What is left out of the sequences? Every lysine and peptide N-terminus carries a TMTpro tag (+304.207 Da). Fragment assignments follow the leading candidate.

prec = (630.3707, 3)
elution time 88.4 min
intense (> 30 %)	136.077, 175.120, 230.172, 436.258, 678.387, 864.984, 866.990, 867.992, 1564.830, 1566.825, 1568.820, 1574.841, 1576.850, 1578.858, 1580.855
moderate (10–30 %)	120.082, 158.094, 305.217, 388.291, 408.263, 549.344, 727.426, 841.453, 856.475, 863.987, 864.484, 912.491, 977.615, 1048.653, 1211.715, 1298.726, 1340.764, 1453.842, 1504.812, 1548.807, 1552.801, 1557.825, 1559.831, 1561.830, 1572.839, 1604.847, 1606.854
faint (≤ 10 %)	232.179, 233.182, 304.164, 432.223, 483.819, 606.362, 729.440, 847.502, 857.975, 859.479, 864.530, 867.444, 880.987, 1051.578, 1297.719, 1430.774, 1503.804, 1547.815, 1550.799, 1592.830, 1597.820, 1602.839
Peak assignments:
mz,ion
175.120,y_1+
304.164,y_2+
432.223,y_3+
864.530,y_4+
977.615,y_5+
1048.653,y_6+
1211.715,y_7+
606.362,y_7++
1340.764,y_8+
1453.842,y_9+
727.426,y_9++
436.258,b_1+
549.344,b_2+
678.387,b_3+
841.453,b_4+
912.491,b_5+
729.440,b_7++
158.094,y_1-NH3+
847.502,y_4-NH3+
408.263,a_1+
136.077,Imm-Y
305.217,intact tag
Call: MLEYALKQER
How sure: very high
Modified residues: only the fixed ones; Intensity explained: 34%; Backbone bonds with an ion: 9 of 9; Precursor neutral mass: 1888.090 Da; Residues whose order the peaks leave open: none

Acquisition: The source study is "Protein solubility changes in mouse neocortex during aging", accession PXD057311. Sample: Mus musculus. Conditions of this sample: run type: fraction series; material: neocortex; fraction: basic pH fraction 20. Proteins were subjected to digestion with trypsin. MS2 spectra: HCD, acquired on Orbitrap Exploris 480.